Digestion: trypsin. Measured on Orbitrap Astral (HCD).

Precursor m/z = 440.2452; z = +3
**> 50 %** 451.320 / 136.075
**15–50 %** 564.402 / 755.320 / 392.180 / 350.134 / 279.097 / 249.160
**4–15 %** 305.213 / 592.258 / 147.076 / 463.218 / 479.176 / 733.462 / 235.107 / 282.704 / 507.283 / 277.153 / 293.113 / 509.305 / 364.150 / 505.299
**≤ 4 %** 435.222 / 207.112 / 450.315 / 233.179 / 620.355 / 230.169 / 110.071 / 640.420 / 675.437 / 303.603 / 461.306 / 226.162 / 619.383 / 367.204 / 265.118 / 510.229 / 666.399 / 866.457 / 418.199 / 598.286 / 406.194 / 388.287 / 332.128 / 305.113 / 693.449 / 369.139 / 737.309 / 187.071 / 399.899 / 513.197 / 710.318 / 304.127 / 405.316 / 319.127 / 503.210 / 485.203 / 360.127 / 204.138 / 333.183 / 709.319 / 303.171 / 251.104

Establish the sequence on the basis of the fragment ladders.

The precursor appears at m/z 440.2452 with charge 3+; its neutral mass is 1317.714 Da.

y ions in order from the C-terminus, measured from water plus a proton (19.018):
y1 451.320: +432.302 = K(+304.21)
y2 564.402: +113.082 = L/I
y3 693.449: +129.047 = E
Delta (MH+ - last y): 625.27 = a gap, left open

The b ions, taken from the N-terminus, build up from a proton (1.007):
b2 277.153: +276.146 = possibly L/I + Y (order not shown)
b3 392.180: +115.027 = D
b4 463.218: +71.038 = A
b6 755.320: +292.102 = possibly E + Y (order not shown)
Gap between the last b ion and the whole peptide (MH+, less water): 545.39 = possibly K(+304.21) + L/I (order not shown)

b 463.218 plus y 693.449 differs from the neutral mass plus two protons by 163.06 = Y

Putting the steps together: [276.146]DAYELK[TMTpro]. This is not a full sequence. I and L are not distinguished.

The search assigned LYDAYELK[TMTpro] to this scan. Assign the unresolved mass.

LY accounts for the 276.146 gap (calc. 276.147).
Its calculated mass is 1317.714 Da, and the precursor gives 1317.714.

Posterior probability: 98%
Peak labels: 451.320 y1, 136.075 Imm-Y, 564.402 y2, 755.320 b6, 392.180 b3, 350.134 int YDA, 279.097 int YD, 249.160 a2, 305.213 tag ion, 463.218 b4, 479.176 int DAYE, 235.107 int AY, 282.704 y2++, 277.153 b2, 293.113 int YE, 364.150 int AYE, 435.222 a4, 207.112 int AY-CO, 675.437 y3-H2O, 226.162 y1++, 265.118 int YE-CO, 406.194 int YEL, 693.449 y3, 737.309 b6-H2O, 187.071 int DA, 513.197 int YDAY, 251.104 int YD-CO